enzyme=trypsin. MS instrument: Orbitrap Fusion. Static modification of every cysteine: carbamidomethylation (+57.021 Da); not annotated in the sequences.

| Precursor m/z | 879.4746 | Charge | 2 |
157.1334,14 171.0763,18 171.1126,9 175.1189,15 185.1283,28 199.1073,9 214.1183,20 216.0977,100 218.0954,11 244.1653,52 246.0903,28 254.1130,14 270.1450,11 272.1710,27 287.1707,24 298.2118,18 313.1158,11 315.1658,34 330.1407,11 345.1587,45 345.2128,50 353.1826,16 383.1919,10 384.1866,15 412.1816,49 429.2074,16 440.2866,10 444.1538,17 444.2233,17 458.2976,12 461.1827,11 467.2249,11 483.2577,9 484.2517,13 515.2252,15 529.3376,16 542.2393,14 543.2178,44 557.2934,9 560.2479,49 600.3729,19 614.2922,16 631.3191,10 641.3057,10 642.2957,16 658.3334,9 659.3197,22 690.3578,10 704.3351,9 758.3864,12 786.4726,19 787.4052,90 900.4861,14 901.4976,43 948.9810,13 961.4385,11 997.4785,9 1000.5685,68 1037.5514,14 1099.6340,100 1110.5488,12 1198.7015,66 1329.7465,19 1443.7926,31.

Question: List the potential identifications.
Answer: SGAVNMVVVDSVAALTPK
P(correct): 99%

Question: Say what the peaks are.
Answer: 1099.6340 -> y11 | 216.0977 -> b3 | 1000.5685 -> y10 | 1198.7015 -> y12 | 244.1653 -> y2 | 345.2128 -> y3 | 412.1816 -> b5-NH3 | 560.2479 -> b6 | 345.1587 -> VNM internal | 543.2178 -> b6-NH3 | 901.4976 -> y9 | 315.1658 -> b4 | 1443.7926 -> y14 | 246.0903 -> NM internal | 287.1707 -> a4 | 659.3197 -> b7 | 214.1183 -> VN internal | 1329.7465 -> y13 | 600.3729 -> y6 | 786.4726 -> y8 | 529.3376 -> y5 | 429.2074 -> b5 | 642.2957 -> b7-NH3 | 542.2393 -> b6-H2O | 458.2976 -> y4 | 758.3864 -> b8 | 218.0954 -> NM-CO internal | 641.3057 -> b7-H2O | 440.2866 -> y4-H2O | 631.3191 -> a7 | 199.1073 -> TP internal | 171.1126 -> AV internal
Probably mixed in: ALLAEAGLPNGFETTLHLPPPSYAR, 3+, precursor 879.13. Ions: 175.1189 -> y1 | 185.1283 -> b2 | 298.2118 -> b3 | 690.3578 -> y6 | 787.4052 -> y7 | 1037.5514 -> y9